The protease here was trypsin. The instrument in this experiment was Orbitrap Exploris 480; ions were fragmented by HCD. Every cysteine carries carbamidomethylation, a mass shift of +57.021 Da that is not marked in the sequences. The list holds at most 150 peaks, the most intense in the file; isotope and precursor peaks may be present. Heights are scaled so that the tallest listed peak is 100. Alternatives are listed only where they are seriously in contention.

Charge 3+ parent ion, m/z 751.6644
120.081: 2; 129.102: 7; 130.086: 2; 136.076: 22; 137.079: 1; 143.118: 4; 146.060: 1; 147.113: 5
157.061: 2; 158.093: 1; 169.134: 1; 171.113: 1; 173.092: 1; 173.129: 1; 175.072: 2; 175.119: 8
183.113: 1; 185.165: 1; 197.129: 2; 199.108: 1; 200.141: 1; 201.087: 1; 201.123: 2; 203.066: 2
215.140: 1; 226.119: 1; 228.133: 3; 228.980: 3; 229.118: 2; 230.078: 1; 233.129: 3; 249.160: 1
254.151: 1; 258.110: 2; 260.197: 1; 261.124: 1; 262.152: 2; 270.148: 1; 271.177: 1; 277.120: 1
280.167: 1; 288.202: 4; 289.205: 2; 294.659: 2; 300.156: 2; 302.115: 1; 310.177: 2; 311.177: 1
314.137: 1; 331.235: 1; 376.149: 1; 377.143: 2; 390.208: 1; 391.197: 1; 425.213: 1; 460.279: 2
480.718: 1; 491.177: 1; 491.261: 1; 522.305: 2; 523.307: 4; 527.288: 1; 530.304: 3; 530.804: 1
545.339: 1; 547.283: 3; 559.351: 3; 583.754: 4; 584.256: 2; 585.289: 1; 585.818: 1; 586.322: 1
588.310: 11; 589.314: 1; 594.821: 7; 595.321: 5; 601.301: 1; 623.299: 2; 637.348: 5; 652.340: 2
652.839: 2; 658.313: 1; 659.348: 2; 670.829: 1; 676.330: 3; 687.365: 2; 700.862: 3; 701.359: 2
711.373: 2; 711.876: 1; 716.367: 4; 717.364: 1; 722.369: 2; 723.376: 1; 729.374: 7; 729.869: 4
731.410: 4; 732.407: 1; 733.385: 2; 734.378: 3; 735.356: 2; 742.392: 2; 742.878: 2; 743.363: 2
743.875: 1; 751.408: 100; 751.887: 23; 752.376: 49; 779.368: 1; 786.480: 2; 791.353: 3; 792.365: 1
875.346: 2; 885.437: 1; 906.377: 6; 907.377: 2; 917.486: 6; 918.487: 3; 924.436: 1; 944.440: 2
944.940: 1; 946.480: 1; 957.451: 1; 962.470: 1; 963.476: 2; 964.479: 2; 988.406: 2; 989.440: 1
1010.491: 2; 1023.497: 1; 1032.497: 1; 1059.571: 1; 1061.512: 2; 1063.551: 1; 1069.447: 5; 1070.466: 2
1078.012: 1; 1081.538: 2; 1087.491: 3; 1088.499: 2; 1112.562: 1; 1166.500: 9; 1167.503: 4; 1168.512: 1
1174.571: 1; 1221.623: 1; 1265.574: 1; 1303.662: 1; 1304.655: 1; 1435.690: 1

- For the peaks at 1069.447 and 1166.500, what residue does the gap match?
  Spacing 97.053 -> proline (P), residue mass 97.053.

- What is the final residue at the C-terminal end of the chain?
  Arginine, R.

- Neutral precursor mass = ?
  2251.971 Da, i.e. (m/z − 1.00728) × 3.

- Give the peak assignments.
  175.119,y1
262.152,y2
391.197,y3
547.283,y5
676.330,y6
791.353,y7
906.377,y8
1069.447,y9
1166.500,y10
583.754,y10++
1265.574,y11
988.406,b9
1087.491,b10
158.093,y1-NH3
658.313,y6-H2O
1023.497,b10-CH4SO
376.149,int. PYD
491.177,int. PYDD
136.076,imm. Y
137.079,imm. Y iso1
584.256,y10++ iso1
907.377,y8 iso1
1088.499,b10 iso1
1167.503,y10 iso1
1168.512,y10 iso2

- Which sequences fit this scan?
  SEYPM(+15.99)AHGVVPYDDEGVESR, very strong, 99%

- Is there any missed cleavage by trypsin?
  No.